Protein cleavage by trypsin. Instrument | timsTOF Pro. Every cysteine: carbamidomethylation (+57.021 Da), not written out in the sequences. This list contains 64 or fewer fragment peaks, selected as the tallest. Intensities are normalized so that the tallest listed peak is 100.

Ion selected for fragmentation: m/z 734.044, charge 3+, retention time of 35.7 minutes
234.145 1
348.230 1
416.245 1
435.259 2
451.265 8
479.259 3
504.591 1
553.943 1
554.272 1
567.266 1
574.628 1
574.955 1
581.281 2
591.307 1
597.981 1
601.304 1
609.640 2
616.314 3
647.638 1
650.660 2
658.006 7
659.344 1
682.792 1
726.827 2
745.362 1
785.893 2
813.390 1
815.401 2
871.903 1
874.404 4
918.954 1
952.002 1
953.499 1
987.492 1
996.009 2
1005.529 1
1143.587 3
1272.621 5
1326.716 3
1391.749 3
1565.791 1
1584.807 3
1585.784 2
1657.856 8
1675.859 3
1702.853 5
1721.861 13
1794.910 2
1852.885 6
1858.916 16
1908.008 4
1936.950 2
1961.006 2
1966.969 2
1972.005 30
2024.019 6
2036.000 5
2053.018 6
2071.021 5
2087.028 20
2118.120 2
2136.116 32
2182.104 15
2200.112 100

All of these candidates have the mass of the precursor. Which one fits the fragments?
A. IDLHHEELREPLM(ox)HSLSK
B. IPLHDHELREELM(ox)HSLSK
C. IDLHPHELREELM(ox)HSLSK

Select A (IDLHHEELREPLM(ox)HSLSK). Matched b and y ions stand at 16 for A, 4 for B and 8 for C.

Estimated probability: 99%
Identified fragments:
mz,ion
234.145,y2+
416.245,y4-H2O+
451.265,a4+
479.259,b4+
616.314,b5+
658.006,y16+++
745.362,b6+
815.401,b13++
874.404,b7+
987.492,b8+
1143.587,b9+
1272.621,b10+
1326.716,y11+
1584.807,y13+
1657.856,y14-CH4SO+
1702.853,b14-CH4SO+
1721.861,y14+
1794.910,y15-CH4SO+
1858.916,y15+
1908.008,y16-CH4SO+
1966.969,b16+
1972.005,y16+
2036.000,b17-H2O+
2087.028,y17+
2200.112,precursor+